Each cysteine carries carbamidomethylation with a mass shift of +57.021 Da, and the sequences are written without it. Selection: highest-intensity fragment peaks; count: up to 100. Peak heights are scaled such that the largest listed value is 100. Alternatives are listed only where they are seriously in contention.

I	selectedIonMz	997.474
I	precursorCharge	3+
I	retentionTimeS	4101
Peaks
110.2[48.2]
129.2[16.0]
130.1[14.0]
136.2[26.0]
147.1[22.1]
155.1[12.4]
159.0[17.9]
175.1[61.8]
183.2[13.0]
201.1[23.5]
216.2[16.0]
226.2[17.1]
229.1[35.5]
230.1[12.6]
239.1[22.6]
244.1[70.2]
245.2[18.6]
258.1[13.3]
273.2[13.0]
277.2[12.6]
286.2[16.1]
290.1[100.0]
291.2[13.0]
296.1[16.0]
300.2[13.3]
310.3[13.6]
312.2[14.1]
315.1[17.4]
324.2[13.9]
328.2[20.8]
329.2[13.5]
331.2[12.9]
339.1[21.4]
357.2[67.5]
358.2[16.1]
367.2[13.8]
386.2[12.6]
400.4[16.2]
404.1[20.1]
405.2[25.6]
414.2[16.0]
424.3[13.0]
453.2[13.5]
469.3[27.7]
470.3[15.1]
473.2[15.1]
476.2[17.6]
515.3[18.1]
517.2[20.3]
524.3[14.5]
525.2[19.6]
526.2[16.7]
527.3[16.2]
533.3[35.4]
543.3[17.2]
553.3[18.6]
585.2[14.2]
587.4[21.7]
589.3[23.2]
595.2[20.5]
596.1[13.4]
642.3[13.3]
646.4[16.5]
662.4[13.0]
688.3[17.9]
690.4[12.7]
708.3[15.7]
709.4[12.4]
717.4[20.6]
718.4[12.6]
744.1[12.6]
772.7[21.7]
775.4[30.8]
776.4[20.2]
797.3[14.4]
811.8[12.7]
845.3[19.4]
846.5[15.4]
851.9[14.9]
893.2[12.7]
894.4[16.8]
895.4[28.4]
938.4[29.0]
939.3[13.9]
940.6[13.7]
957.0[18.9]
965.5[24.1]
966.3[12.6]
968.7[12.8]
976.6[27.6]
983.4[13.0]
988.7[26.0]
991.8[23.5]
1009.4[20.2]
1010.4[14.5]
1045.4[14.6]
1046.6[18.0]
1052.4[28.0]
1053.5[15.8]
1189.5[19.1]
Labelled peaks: 175.1: y1, 290.1: y2, 405.2: y3, 476.2: y4, 589.3: y5, 688.3: y6, 775.4: y7, 938.4: y8, 1052.4: y9, 1189.5: y10, 940.6: y17^2, 244.1: b2, 357.2: b3, 708.3: b6, 339.1: b3-H2O, 453.2: b4-NH3, 553.3: b5-H2O, 690.4: b6-H2O, 965.5: b8-H2O, 110.2: imm H, 136.2: imm Y, 358.2: b3+i, 939.3: y8+i, 1053.5: y9+i
Interpretation: ENLITHQFAGGTIGNTM[Oxidation]HNYSVLADDR (confidence 99%)
Chemical formula: C127H196N38O44S
Monoisotopic mass: 2989.3988 Da
Intensity explained: 36%
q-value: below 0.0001
Order taken from the database: E1-N2, I4-H6, Q7-G10, G11-M17

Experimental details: The sample was prepared from Salmonella phage SPN3US. Experimental condition: material: cells; medium: M9CA medium with glucose. The peptides come from proteins digested with trypsin. Acquisition was done on Orbitrap Fusion Lumos. Low-resolution MS/MS; allow 0.5 m/z on fragment masses.